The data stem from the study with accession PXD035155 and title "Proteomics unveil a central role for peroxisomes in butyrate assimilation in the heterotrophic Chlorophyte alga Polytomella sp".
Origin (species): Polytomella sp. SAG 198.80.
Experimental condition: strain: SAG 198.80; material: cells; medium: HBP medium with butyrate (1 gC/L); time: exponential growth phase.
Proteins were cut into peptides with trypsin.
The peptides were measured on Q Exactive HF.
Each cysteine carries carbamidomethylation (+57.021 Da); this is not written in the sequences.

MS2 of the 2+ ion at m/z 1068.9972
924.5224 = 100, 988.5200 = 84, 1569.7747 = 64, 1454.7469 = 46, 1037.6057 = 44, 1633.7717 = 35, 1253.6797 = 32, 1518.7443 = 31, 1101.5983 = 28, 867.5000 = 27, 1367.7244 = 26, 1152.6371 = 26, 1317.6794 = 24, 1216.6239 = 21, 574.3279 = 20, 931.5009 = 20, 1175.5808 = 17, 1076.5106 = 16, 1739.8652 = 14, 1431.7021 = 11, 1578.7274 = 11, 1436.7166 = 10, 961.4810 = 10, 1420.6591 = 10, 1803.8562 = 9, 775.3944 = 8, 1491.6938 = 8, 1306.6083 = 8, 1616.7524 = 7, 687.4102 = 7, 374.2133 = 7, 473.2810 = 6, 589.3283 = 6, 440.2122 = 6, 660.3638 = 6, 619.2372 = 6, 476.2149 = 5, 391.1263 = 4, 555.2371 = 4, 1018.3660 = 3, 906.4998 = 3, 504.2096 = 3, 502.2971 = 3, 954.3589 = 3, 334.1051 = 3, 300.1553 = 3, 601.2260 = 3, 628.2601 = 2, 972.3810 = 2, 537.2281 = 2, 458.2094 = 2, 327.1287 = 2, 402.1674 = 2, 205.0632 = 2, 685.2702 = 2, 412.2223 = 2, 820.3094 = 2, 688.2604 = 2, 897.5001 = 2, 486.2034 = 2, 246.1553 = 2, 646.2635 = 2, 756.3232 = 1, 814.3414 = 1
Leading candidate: M(ox)GEGLDSNTDIGPM(ox)ITVQAR
Chance of being right: 0.99
PTMs: oxidation on M1 and oxidation on M14
Chemical formula: C86H145N25O34S2
Monoisotopic mass: 2135.9827 Da
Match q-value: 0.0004
Observed mass: 2135.980 Da
Order not fixed by the main ion series: M1-G2, S7-N8, P13-M14, A19-R20
Labelled peaks:
* 246.16 = y2
* 374.21 = y3
* 473.28 = y4
* 574.33 = y5
* 687.41 = y6
* 931.50 = y8
* 988.52 = y9
* 1101.60 = y10
* 1216.62 = y11
* 1317.68 = y12
* 1518.74 = y14
* 1633.77 = y15
* 205.06 = b2
* 334.11 = b3
* 391.13 = b4
* 504.21 = b5
* 619.24 = b6
* 820.31 = b8
* 867.50 = y8-CH4SO
* 924.52 = y9-CH4SO
* 1037.61 = y10-CH4SO
* 1152.64 = y11-CH4SO
* 1253.68 = y12-CH4SO
* 1367.72 = y13-CH4SO
* 1454.75 = y14-CH4SO
* 1569.77 = y15-CH4SO
* 1616.75 = y15-NH3
* 327.13 = b4-CH4SO
* 440.21 = b5-CH4SO
* 486.20 = b5-H2O
* 555.24 = b6-CH4SO
* 601.23 = b6-H2O
* 688.26 = b7-H2O
* 972.38 = b10-CH4SO
* 1018.37 = b10-H2O
* 476.21 = a5
* 300.16 = internal EGL